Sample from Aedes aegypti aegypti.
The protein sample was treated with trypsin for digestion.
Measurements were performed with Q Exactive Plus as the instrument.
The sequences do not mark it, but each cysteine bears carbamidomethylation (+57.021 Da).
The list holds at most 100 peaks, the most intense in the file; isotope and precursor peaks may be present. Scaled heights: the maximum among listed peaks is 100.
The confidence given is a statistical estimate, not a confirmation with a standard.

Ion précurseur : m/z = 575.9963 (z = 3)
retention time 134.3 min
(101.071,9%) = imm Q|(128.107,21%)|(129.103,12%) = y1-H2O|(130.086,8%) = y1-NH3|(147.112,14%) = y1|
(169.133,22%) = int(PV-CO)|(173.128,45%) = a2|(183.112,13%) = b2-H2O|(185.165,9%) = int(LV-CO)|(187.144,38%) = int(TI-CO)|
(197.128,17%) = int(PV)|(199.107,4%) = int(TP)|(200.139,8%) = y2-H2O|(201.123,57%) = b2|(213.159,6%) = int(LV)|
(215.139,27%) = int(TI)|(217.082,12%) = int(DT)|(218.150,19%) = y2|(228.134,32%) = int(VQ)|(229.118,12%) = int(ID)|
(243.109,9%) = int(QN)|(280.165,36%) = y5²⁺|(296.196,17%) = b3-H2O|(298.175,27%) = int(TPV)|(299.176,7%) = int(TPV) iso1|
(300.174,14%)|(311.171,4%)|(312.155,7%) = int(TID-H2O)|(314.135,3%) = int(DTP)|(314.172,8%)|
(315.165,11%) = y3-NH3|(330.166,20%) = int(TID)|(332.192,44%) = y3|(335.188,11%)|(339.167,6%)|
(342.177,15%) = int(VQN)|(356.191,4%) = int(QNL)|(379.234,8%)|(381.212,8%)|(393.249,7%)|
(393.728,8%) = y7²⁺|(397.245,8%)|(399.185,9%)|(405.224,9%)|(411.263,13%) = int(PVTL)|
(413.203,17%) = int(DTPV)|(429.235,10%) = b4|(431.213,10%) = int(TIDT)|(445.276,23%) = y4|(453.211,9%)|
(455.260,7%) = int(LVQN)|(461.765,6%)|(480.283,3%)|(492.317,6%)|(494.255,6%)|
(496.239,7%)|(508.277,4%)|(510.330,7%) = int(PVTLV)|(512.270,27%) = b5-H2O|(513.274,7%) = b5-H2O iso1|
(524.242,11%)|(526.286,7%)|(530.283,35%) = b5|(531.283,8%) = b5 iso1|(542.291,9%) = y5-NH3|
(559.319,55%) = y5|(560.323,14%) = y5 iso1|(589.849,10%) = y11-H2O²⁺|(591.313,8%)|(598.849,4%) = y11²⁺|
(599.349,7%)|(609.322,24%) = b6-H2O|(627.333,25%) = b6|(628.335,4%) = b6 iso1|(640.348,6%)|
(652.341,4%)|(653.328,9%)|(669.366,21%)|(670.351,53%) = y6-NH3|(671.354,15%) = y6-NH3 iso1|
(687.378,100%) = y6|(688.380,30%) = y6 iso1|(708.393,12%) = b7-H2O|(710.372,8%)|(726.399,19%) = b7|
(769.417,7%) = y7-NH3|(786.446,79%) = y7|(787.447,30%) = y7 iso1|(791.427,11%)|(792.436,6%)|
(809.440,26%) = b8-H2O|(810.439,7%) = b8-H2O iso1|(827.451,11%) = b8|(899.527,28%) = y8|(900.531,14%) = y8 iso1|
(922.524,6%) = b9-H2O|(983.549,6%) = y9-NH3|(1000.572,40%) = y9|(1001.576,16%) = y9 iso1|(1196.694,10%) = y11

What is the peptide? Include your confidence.
VTIDTPVTLVQNLNAK, near certain

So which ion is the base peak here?
The ion observed at m/z 687.378 is y6. It represents the last 6 residues (QNLNAK), charge 1+.

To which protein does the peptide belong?
AAEL000961-PA (AaeL_AAEL000961, Q17MR6), residues 1903 to 1918 (not unique: other genes encoding it, 1).

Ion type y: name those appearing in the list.
y1, y2, y3, y4, y5, y6, y7, y8, y9 and y11.